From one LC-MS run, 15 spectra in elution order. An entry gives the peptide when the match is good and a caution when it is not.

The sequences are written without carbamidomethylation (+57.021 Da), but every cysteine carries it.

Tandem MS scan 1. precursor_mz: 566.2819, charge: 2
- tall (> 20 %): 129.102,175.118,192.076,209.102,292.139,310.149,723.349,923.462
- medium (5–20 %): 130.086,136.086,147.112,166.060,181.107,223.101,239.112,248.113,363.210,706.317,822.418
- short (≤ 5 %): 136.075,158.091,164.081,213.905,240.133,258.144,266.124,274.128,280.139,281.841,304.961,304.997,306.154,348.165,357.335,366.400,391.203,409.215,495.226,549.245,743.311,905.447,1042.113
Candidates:
#1 AHTVPAHQDR | 0.90
Calculated monoisotopic mass: 1130.5581 Da; Precursor error: -7.8 ppm; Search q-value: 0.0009; Taxon: Mus musculus
Fragment assignments: 209.102 = b2, 723.349 = y6, 175.118 = y1, 292.139 = b3-H2O, 923.462 = y8, 310.149 = b3, 181.107 = a2, 822.418 = y7, 239.112 = internal HT, 706.317 = y6-NH3, 306.154 = internal PAH, 905.447 = y8-H2O, 266.124 = internal HQ, 391.203 = b4-H2O, 409.215 = b4, 158.091 = y1-NH3

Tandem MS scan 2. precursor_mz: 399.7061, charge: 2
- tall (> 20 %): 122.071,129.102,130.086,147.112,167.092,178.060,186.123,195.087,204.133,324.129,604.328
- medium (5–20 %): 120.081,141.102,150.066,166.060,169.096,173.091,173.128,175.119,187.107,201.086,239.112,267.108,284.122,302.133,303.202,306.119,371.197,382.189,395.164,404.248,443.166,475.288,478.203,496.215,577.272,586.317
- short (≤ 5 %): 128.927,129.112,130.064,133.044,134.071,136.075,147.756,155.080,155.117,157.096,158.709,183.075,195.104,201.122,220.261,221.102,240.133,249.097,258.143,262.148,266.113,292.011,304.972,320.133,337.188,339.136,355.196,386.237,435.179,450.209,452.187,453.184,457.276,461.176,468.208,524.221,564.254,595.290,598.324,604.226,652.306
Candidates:
#1 HGEAEKK | 0.85
#2 GHEAEKK | 0.10
Calculated monoisotopic mass: 797.4032 Da; Precursor error: -6.9 ppm; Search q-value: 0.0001; Taxon: Mus musculus
Fragment assignments (best match): 195.087 = b2, 129.102 = y1-H2O, 167.092 = a2, 130.086 = y1-NH3, 147.112 = y1, 604.328 = y5, 324.129 = b3, 395.164 = b4, 475.288 = y4, 306.119 = b3-H2O, 586.317 = y5-H2O, 404.248 = y3, 457.276 = y4-H2O, 652.306 = b6, 386.237 = y3-H2O

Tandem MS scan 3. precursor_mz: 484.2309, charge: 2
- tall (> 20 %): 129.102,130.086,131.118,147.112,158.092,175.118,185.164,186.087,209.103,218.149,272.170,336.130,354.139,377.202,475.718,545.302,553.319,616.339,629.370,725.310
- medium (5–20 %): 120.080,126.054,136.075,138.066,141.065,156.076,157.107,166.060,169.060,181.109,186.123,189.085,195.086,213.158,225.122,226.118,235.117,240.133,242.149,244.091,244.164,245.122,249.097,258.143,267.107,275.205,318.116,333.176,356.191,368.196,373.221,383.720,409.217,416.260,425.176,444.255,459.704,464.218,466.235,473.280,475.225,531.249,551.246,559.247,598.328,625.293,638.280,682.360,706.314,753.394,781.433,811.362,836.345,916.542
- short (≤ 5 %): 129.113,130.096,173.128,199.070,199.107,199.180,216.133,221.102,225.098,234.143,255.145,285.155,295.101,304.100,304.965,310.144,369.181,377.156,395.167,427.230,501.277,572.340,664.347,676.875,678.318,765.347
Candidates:
#1 RGESEFSR | 0.80
Fragment assignments: 175.118 = y1, 158.092 = y1-NH3, 475.718 = precursor-NH3(2+), 559.247 = b5, 120.080 = immonium F, 811.362 = y7, 409.217 = y3, 625.293 = y5, 531.249 = a5, 475.225 = precursor-H2O(2+), 706.314 = b6, 157.107 = y1-H2O, 245.122 = y2-NH3, 678.318 = a6, 129.113 = a1
Looks chimeric with: IQSSSMDAK (2+, m/z 483.73): 147.112 = y1, 218.149 = y2, 242.149 = b2, 333.176 = y3, 464.218 = y4, 551.246 = y5, 638.280 = y6, 725.310 = y7

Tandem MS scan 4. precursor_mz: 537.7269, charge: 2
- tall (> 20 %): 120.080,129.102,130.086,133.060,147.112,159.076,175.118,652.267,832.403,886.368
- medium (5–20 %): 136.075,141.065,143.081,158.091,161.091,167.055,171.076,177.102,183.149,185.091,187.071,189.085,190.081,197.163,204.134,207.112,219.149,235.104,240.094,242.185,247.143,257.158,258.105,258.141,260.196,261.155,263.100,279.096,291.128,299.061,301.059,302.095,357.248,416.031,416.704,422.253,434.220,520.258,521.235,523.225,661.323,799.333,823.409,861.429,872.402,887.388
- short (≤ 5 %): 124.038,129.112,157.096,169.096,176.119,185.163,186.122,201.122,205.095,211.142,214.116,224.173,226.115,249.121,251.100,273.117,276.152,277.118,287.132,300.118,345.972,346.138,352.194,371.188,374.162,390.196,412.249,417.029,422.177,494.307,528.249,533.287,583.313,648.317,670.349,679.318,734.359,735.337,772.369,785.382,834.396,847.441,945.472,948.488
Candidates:
#1 STSFETCSR | 0.99
Calculated monoisotopic mass: 1073.4448 Da; Precursor error: -5.1 ppm; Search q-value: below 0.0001
Fragment assignments: 175.118 = y1, 120.080 = immonium F, 652.267 = y5, 886.368 = y7, 523.225 = y4, 171.076 = b2-H2O, 799.333 = y6, 161.091 = a2, 158.091 = y1-NH3, 258.105 = b3-H2O, 189.085 = b2, 176.119 = y1 M+1, 422.177 = y3, 129.112 = immonium R

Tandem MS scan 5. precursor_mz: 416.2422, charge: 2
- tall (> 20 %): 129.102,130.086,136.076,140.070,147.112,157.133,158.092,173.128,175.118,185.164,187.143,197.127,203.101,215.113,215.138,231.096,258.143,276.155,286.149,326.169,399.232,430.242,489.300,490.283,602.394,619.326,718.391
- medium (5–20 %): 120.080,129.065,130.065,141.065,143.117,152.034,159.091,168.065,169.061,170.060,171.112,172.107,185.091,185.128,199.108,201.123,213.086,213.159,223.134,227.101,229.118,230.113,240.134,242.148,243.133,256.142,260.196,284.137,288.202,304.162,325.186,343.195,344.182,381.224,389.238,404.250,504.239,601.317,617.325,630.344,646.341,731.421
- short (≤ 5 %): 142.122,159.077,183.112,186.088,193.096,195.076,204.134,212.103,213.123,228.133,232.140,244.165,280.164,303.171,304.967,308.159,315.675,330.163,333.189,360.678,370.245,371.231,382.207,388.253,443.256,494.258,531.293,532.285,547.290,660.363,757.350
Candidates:
#1 LVETLEK | 0.99
Calculated monoisotopic mass: 830.4749 Da; Precursor error: -6.1 ppm; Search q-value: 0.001; Taxon: Mus musculus
Fragment assignments: 185.164 = a2, 129.102 = y1-H2O, 147.112 = y1, 619.326 = y5, 258.143 = y2-H2O, 718.391 = y6, 130.086 = y1-NH3, 276.155 = y2, 490.283 = y4, 326.169 = internal ETL-H2O, 601.317 = y5-H2O, 389.238 = y3, 213.159 = b2, 344.182 = internal ETL, 371.231 = y3-H2O, 330.163 = internal VET

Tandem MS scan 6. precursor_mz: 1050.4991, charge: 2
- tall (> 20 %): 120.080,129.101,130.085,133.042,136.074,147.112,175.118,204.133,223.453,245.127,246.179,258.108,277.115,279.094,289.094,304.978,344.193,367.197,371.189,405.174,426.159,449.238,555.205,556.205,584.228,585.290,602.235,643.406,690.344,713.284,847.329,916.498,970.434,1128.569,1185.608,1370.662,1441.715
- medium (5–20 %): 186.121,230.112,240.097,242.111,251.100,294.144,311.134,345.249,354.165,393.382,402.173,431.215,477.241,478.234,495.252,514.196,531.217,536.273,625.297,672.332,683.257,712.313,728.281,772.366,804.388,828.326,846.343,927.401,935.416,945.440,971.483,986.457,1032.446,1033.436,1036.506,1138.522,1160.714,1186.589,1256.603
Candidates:
#1 QELCQAGGAGPDGTDGQLVVK | 0.99
Calculated monoisotopic mass: 2098.9953 Da; Precursor error: -5.6 ppm; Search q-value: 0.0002; Taxon: Mus musculus
Fragment assignments: 258.108 = b2, 1185.608 = y12, 1370.662 = y15, 643.406 = y6, 916.498 = y9, 147.112 = y1, 371.189 = b3, 1128.569 = y11, 133.042 = immonium C(cam), 129.101 = y1-H2O, 1441.715 = y16, 130.085 = y1-NH3, 246.179 = y2, 713.284 = b6-NH3, 354.165 = b3-NH3, 514.196 = b4-NH3, 531.217 = b4, 345.249 = y3, 240.097 = b2-H2O, 986.457 = y20(2+), 230.112 = a2, 712.313 = b6-H2O

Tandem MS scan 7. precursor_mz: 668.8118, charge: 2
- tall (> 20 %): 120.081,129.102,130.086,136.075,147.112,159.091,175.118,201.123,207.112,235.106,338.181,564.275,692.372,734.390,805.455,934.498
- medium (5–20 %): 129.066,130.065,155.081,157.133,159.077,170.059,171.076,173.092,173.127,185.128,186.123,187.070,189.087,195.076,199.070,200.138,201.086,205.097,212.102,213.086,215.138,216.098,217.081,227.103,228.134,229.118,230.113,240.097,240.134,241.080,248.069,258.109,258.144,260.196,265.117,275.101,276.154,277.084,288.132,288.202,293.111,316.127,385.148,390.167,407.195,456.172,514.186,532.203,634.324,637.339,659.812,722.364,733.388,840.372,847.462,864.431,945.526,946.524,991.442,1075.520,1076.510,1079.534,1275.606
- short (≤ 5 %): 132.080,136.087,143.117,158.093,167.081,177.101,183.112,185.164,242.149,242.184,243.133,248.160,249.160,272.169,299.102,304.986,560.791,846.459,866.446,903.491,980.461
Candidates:
#1 QETNMVNLMEK | 0.99
Calculated monoisotopic mass: 1335.6163 Da; Precursor error: -5.4 ppm; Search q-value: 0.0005; Taxon: Mus musculus
Fragment assignments: 129.102 = y1-H2O, 147.112 = y1, 130.086 = y1-NH3, 634.324 = y5, 733.388 = y6, 258.144 = y2-H2O, 230.113 = a2, 390.167 = y3-NH3, 240.097 = b2-H2O, 276.154 = y2, 241.080 = b2-NH3, 659.812 = precursor-H2O(2+), 456.172 = b4-NH3, 407.195 = y3, 1079.534 = y9, 258.109 = b2, 864.431 = y7

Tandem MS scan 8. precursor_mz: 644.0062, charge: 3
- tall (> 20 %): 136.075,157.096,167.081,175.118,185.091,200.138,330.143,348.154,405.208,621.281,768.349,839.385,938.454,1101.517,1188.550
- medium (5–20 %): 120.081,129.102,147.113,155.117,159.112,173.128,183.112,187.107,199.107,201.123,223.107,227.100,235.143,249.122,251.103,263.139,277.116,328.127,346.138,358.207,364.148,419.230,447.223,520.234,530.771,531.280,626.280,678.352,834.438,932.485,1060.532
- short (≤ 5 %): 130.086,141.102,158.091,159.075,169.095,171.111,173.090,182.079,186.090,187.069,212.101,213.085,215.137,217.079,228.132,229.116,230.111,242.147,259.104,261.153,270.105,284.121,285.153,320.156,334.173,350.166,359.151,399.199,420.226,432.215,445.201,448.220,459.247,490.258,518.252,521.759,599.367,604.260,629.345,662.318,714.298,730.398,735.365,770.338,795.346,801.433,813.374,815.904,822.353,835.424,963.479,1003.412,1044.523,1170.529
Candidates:
#1 VSESEGKLEGLATAVTPNK | 0.90
Calculated monoisotopic mass: 1929.0055 Da; Precursor error: -4.5 ppm; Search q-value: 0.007; Taxon: Mus musculus
Fragment assignments: 129.102 = y1-H2O, 358.207 = y3, 159.112 = a2, 187.107 = b2, 147.113 = y1, 130.086 = y1-NH3, 835.424 = b17(2+), 350.166 = b7-H2O(2+), 261.153 = y2, 801.433 = y8, 813.374 = b8-NH3, 459.247 = y4, 629.345 = y6, 730.398 = y7, 169.095 = b2-H2O

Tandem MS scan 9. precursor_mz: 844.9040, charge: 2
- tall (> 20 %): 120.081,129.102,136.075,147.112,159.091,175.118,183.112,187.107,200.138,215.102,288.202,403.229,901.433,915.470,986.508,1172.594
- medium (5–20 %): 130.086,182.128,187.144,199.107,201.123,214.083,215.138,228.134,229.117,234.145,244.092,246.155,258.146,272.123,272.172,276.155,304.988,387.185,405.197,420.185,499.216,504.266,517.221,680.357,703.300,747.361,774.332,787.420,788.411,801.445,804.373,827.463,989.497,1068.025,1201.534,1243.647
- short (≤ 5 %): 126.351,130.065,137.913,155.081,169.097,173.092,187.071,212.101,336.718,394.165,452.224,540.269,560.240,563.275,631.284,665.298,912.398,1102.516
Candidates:
#1 DVGSSAWAAGPSVVEEK | 0.99
Calculated monoisotopic mass: 1687.8053 Da; Precursor error: -7.0 ppm; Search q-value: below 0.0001; Taxon: Mus musculus
Fragment assignments: 129.102 = y1-H2O, 187.107 = a2, 915.470 = y9, 986.508 = y10, 147.112 = y1, 215.102 = b2, 1172.594 = y11, 159.091 = immonium W, 787.420 = y7, 504.266 = y4, 405.197 = y3, 387.185 = y3-H2O, 258.146 = y2-H2O, 1243.647 = y12, 517.221 = b6, 276.155 = y2, 499.216 = b6-H2O, 130.086 = y1-NH3, 272.123 = b3, 774.332 = b8, 703.300 = b7

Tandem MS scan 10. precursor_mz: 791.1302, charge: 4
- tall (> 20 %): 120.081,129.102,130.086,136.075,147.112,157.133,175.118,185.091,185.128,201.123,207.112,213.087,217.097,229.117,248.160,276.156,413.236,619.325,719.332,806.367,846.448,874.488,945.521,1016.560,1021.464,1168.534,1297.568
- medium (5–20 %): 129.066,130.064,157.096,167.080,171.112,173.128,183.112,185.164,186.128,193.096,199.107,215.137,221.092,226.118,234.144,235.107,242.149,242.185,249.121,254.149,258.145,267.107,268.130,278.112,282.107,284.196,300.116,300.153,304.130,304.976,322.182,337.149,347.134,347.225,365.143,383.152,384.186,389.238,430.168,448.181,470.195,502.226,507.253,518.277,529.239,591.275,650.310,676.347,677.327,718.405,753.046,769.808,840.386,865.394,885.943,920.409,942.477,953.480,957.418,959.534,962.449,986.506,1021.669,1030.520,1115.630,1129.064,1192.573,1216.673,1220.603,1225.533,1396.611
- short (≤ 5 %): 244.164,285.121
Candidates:
#1 FSSPDSTPSPTSSLSSEDKQHLAVELADTK | 0.90
Calculated monoisotopic mass: 3160.5048 Da; Precursor error: -4.1 ppm; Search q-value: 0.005; Taxon: Mus musculus
Fragment assignments: 129.102 = y1-H2O, 120.081 = immonium F, 248.160 = y2, 147.112 = y1, 217.097 = b2-H2O, 846.448 = y8, 130.086 = y1-NH3, 413.236 = internal LAVE, 207.112 = a2, 235.107 = b2, 282.107 = internal SPD-H2O, 284.196 = internal LAV, 300.116 = internal SPD, 1220.603 = y23(2+), 885.943 = y16(2+), 304.130 = b3-H2O, 959.534 = y9, 300.153 = internal AVE, 942.477 = y17(2+), 676.347 = y6
Looks chimeric with: YGGSTVAAGVVTEIKE (2+, m/z 790.91): 221.092 = b2, 276.156 = y2, 278.112 = b3, 365.143 = b4, 389.238 = y3, 518.277 = y4, 619.325 = y5, 874.488 = y8, 945.521 = y9, 1016.560 = y10, 1115.630 = y11, 1192.573 = b13, 1216.673 = y12

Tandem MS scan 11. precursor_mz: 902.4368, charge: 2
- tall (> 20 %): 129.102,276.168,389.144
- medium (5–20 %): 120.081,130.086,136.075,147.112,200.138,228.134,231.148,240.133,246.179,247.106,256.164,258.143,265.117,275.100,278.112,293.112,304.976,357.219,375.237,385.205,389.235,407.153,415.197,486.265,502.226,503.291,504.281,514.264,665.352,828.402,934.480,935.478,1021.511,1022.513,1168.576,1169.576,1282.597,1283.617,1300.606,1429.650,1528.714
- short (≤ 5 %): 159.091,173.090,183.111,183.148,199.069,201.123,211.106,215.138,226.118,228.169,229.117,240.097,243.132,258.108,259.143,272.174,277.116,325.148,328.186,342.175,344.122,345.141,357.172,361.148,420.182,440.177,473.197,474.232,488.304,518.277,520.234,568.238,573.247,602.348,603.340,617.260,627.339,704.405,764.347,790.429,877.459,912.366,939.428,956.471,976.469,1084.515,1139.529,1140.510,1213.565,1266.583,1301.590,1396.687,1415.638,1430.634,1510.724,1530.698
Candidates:
#1 FKVESEQQYFEIEK | 0.99
Calculated monoisotopic mass: 1802.8727 Da; Precursor error: -7.6 ppm; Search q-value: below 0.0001; Taxon: Mus musculus
Fragment assignments: 129.102 = y1-H2O, 276.168 = b2, 147.112 = y1, 375.237 = b3, 120.081 = immonium F, 258.143 = y2-H2O, 1528.714 = b12, 1429.650 = y11, 1300.606 = y10, 389.235 = y3, 136.075 = immonium Y, 130.086 = y1-NH3, 486.265 = b4-H2O, 828.402 = y6, 665.352 = y5, 504.281 = b4, 1282.597 = y10-H2O, 518.277 = y4, 259.143 = b2-NH3, 1084.515 = y8, 1415.638 = b11, 1213.565 = y9, 956.471 = y7, 420.182 = internal QQY, 1510.724 = b12-H2O, 939.428 = y7-NH3, 345.141 = internal SEQ, 976.469 = b8, 440.177 = internal YFE, 1139.529 = b9, 473.197 = internal SEQQ, 568.238 = internal QYFE

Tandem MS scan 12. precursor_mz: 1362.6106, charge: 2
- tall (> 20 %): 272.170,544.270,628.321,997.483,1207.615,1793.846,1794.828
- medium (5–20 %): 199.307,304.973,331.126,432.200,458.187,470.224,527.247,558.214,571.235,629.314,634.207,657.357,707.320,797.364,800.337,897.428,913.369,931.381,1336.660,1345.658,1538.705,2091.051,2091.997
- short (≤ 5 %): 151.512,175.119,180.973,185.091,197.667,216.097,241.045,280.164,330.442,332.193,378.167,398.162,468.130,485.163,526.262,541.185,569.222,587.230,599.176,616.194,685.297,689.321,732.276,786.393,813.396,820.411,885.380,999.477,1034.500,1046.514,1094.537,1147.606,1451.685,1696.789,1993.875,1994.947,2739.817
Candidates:
#1 GDSQDMPSLPGTSDEPIPSGQPVCPR | 0.99
Calculated monoisotopic mass: 2723.2167 Da; Precursor error: -3.7 ppm; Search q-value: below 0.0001; Taxon: Mus musculus
Fragment assignments: 1793.846 = y17, 997.483 = y9, 628.321 = y5, 1207.615 = y11, 272.170 = y2, 1336.660 = y12, 931.381 = b9, 897.428 = y17(2+), 432.200 = y3, 913.369 = b9-H2O, 634.207 = b6, 458.187 = internal PGTSD, 1538.705 = y14, 331.126 = internal DSQ, 485.163 = b5-H2O, 175.119 = y1, 216.097 = internal SQ, 1696.789 = y16, 587.230 = internal PGTSDE, 813.396 = y7, 616.194 = b6-H2O, 1451.685 = y13, 185.091 = internal PS

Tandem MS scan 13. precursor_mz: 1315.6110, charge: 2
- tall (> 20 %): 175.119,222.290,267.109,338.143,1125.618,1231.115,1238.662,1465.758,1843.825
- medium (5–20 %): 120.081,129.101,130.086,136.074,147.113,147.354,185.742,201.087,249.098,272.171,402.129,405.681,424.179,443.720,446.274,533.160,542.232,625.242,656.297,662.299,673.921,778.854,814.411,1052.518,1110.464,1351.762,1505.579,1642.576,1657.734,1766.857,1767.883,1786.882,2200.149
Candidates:
#1 DDGNMPDVPSHPQDPLGPSLDWLK | 0.90
Calculated monoisotopic mass: 2629.2119 Da; Precursor error: -1.7 ppm; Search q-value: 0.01; Taxon: Mus musculus
Fragment assignments: 1125.618 = y10, 1465.758 = y13, 533.160 = b5, 129.101 = y1-H2O, 147.113 = y1, 1505.579 = b14, 402.129 = b4, 1786.882 = y16, 446.274 = y3, 130.086 = y1-NH3

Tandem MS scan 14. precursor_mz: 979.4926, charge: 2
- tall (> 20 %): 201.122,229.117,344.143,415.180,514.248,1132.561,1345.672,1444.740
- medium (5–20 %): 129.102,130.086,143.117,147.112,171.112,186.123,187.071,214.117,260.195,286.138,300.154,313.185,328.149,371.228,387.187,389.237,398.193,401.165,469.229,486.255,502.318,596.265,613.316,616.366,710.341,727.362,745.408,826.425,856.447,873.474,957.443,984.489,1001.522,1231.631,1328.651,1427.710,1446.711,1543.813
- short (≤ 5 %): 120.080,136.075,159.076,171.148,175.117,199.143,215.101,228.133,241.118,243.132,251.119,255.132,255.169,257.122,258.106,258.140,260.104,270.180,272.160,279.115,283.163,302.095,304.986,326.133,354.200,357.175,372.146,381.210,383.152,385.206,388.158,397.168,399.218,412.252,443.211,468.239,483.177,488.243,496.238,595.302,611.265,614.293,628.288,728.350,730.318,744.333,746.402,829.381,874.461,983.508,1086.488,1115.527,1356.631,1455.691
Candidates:
#1 DLDAVVNVMQQENLELK | 0.99
Calculated monoisotopic mass: 1956.9826 Da; Precursor error: -6.1 ppm; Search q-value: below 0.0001; Taxon: Mus musculus
Fragment assignments: 415.180 = b4, 344.143 = b3, 1132.561 = y9, 514.248 = b5, 201.122 = a2, 229.117 = b2, 1345.672 = y11, 1444.740 = y12, 286.138 = internal DAV, 260.195 = y2, 616.366 = y5, 745.408 = y6, 147.112 = y1, 214.117 = internal VN, 486.255 = a5, 1231.631 = y10, 187.071 = internal DA, 1001.522 = y8, 313.185 = internal VVN, 371.228 = y3-H2O, 613.316 = b6, 984.489 = y8-NH3, 389.237 = y3, 826.425 = b8, 300.154 = internal LDA, 727.362 = b7, 129.102 = y1-H2O, 502.318 = y4, 130.086 = y1-NH3, 1427.710 = y12-NH3, 1328.651 = y11-NH3, 387.187 = a4, 171.112 = internal AV, 1543.813 = y13, 186.123 = internal VN-CO, 143.117 = internal AV-CO, 983.508 = y8-H2O, 397.168 = b4-H2O, 385.206 = internal DAVV, 326.133 = b3-H2O, 1115.527 = y9-NH3, 228.133 = internal NL, 260.104 = internal MQ, 357.175 = internal ENL, 257.122 = internal QQ, 258.106 = internal QE, 496.238 = b5-H2O, 270.180 = internal AVV, 372.146 = internal QEN, 595.302 = b6-H2O, 171.148 = internal VV-CO, 243.132 = internal LE, 199.143 = internal VV, 159.076 = internal DA-CO, 412.252 = internal VVNV

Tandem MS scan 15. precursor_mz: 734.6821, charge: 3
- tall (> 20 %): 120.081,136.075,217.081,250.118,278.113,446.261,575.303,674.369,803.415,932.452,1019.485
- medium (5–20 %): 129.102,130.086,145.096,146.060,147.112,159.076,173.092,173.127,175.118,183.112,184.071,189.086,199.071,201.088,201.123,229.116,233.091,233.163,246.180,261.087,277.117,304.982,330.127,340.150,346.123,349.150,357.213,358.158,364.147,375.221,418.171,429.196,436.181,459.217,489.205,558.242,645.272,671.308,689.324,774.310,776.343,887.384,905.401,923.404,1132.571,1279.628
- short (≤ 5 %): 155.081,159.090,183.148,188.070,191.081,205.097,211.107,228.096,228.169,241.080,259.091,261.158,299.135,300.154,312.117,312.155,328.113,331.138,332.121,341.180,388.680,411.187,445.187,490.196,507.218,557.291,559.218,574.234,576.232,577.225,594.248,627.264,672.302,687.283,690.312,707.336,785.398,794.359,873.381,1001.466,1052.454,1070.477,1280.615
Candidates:
#1 NYASASLSEFLSEEVEAEVK | 0.99
Calculated monoisotopic mass: 2201.0376 Da; Precursor error: -5.9 ppm; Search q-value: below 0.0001; Taxon: Mus musculus
Fragment assignments: 120.081 = immonium F, 1019.485 = y9, 250.118 = a2, 278.113 = b2, 136.075 = immonium Y, 575.303 = y5, 217.081 = internal SE, 446.261 = y4, 674.369 = y6, 803.415 = y7, 932.452 = y8, 246.180 = y2, 349.150 = b3, 147.112 = y1, 201.123 = internal SL, 1132.571 = y10, 346.123 = internal SEE, 201.088 = internal EA, 130.086 = y1-NH3, 229.116 = internal EV, 375.221 = y3, 189.086 = internal SE-CO, 129.102 = y1-H2O, 173.092 = internal EA-CO, 199.071 = internal SE-H2O, 261.087 = b2-NH3, 429.196 = internal EVEA, 183.112 = internal SL-H2O, 905.401 = b9-H2O, 364.147 = internal SEF, 357.213 = y3-H2O, 418.171 = b4-H2O, 233.163 = internal FL-CO, 489.205 = b5-H2O, 689.324 = b7-H2O, 436.181 = b4, 340.150 = internal EEV-H2O, 330.127 = internal EAE, 1279.628 = y11, 173.127 = internal SL-CO, 159.076 = internal AS, 776.343 = b8-H2O, 923.404 = b9, 358.158 = internal EEV, 277.117 = internal EF, 594.248 = b6, 300.154 = internal VEA, 332.121 = b3-NH3, 557.291 = y5-H2O, 259.091 = internal EE, 1001.466 = y9-H2O, 507.218 = b5, 577.225 = b6-NH3, 211.107 = internal EV-H2O, 490.196 = b5-NH3, 576.232 = b6-H2O, 785.398 = y7-H2O, 1070.477 = b10, 261.158 = internal FL, 331.138 = b3-H2O, 241.080 = internal EE-H2O, 794.359 = b8, 328.113 = internal SEE-H2O, 1052.454 = b10-H2O, 707.336 = b7, 228.169 = y2-H2O, 312.117 = internal EAE-H2O, 690.312 = b7-NH3

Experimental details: The sample comes from Mus musculus. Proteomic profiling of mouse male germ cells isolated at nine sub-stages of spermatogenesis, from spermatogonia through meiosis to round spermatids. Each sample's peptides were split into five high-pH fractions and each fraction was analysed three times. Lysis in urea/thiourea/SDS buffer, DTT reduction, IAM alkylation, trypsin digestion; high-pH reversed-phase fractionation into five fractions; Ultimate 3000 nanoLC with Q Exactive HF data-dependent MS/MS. Sample details: material: male germ cells; fraction: fraction 1. Enzyme: trypsin. Fragment spectra were generated by HCD and measured on Q Exactive HF.